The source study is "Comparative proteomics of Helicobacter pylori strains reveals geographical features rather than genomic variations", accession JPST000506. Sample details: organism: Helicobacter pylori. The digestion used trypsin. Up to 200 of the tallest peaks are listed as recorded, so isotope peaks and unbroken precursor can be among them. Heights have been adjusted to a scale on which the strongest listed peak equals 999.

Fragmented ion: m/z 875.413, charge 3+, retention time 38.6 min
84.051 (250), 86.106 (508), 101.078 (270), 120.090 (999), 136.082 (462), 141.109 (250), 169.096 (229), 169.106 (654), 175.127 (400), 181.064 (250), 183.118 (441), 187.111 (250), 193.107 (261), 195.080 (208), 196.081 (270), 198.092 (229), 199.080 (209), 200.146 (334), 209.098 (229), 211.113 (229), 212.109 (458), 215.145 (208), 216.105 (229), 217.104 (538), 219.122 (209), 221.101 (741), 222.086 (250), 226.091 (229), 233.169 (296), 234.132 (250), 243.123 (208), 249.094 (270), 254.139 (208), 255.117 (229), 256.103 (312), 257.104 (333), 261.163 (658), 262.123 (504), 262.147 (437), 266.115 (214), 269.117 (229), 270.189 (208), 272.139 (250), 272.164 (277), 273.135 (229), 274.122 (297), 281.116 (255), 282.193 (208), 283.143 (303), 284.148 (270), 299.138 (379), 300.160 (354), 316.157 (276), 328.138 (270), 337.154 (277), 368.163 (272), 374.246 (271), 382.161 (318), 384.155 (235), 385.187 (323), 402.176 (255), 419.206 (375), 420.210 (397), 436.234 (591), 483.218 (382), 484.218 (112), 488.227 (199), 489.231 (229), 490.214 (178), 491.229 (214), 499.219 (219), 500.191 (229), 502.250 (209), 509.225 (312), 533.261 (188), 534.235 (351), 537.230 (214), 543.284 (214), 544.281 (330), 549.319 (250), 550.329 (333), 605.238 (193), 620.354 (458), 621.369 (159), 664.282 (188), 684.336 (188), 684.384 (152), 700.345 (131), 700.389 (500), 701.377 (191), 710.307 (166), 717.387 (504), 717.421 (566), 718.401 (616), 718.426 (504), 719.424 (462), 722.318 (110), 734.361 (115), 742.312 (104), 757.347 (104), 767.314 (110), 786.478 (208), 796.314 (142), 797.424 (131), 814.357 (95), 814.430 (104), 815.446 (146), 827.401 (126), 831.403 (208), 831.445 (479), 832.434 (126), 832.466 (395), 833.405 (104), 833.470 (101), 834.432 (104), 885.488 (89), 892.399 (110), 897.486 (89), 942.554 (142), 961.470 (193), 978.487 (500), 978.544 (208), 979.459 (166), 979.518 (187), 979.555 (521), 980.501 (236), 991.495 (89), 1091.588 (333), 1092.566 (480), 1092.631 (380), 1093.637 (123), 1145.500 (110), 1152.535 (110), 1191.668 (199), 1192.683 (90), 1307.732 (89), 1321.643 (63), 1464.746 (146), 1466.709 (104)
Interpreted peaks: 436.234 = y3 +FNR, 549.319 = y4 +I, 620.354 = y5 +A, 717.421 = y6 +P, 831.445 = y7 +N, 1091.588 = y9 +LF, 534.235 = b5, 272.139 = y2-NH3, 419.206 = y3-NH3, 700.389 = y6-NH3, 814.430 = y7-NH3, 718.426 = y6 isotope, 719.424 = y6 2nd isotope
Possible sequences: {"GSQNFMFGYGAGTDVLFNPAIFNR selected as M+1": "40%", "GSQNFMFGYGAGTDVLFN[+0.9840]PAIFNR": "5%", "none of these": "55%"}
Observed mass: 2623.217 Da (M+1 peak)